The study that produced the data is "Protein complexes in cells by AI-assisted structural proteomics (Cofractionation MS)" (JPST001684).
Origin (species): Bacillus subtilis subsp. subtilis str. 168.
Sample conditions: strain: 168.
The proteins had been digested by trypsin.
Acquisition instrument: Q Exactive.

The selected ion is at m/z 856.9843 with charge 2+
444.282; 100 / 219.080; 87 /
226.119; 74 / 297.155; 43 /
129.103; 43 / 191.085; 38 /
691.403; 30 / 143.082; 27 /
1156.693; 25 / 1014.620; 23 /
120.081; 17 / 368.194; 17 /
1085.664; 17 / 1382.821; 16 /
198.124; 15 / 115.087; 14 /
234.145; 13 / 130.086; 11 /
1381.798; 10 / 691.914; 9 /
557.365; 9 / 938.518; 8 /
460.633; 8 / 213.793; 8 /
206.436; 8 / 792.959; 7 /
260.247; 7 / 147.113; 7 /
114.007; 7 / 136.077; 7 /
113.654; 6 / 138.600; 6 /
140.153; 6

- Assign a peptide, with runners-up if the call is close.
  SMLPQAATTAIALPLSK (very high)

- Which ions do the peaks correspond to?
  115.09	AA-CO internal
129.10	y1-H2O+
130.09	y1-NH3+
143.08	AA internal
147.11	y1+
191.09	a2+
198.12	PQ-CO internal
219.08	b2+
226.12	PQ internal
234.15	y2+
297.16	PQA internal
368.19	PQAA internal
444.28	y4+
557.37	y5+
691.40	y14++
1014.62	y10+
1085.66	y11+
1156.69	y12+
1381.80	y14+

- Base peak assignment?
  Assignment for m/z 444.282: y4+, i.e. the last 4 residues (PLSK), charge 1+.

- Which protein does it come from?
  Antiholin-like protein LrgB (lrgB, P94516), residues 125 to 141.

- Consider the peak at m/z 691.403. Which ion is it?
  m/z 691.403 is identified as y14++, representing the last 14 residues (PQAATTAIALPLSK), charge 2+.

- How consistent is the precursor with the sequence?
  The theoretical m/z is 856.9844, which gives an error of -0.1 ppm.